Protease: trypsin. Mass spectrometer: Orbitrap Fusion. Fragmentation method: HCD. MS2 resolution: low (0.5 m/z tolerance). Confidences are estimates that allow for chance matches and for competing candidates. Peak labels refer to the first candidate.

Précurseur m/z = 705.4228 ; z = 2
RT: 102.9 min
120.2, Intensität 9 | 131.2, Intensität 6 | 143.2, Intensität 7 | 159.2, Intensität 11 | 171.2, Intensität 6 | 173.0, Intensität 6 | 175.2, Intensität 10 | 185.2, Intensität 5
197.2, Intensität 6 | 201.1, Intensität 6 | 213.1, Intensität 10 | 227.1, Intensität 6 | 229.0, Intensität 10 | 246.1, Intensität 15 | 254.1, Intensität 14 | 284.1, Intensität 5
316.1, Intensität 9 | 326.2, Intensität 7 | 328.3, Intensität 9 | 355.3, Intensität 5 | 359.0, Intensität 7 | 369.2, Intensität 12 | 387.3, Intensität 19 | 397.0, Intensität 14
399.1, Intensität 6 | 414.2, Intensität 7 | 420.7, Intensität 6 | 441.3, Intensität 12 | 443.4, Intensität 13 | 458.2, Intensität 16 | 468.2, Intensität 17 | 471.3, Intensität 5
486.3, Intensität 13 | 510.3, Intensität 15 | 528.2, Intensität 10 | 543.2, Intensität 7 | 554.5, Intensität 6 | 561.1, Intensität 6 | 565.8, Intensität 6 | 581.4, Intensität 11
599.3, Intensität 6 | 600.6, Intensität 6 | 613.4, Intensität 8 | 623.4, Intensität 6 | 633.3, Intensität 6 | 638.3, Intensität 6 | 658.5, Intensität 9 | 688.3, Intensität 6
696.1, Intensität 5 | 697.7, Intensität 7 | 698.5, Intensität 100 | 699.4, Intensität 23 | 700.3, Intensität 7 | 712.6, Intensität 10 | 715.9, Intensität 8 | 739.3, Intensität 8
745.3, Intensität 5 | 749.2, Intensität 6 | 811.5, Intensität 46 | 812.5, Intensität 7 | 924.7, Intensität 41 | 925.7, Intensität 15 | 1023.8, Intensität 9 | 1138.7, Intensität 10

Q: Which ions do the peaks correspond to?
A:
y1 +R 175.2
y2 +A 246.1
y6 698.5
y7 +L 811.5
y8 +L 924.7
y9 +V 1023.8
y10 +D 1138.7
b2 +AS 159.2
b4 +LD 387.3
b5 +V 486.3
b6 +L 599.3
b7 +L 712.6
y4-NH3 471.3
b3-H2O 254.1
b4-H2O 369.2
b5-H2O 468.2
b6-H2O 581.4
a2 131.2
a5 458.2
y6 13C 699.4
y7 13C 812.5
y8 13C 925.7

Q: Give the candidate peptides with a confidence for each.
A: ASLDVLLPLLEAR
Estimated probability: 0.99

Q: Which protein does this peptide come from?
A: Decarboxylase, Thiamine pyrophosphate-requiring (TK0001_3364, A0A2N9ARM2), residues 371 to 383; the same sequence is also encoded elsewhere (other genes: 1).

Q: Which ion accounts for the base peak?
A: The peak at m/z 698.5 is assigned to y6, which represents the last 6 residues (PLLEAR), charge 1+.

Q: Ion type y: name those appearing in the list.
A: y1, y2, y6, y7, y8, y9 and y10.

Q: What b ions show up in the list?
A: b2, b4, b5, b6 and b7.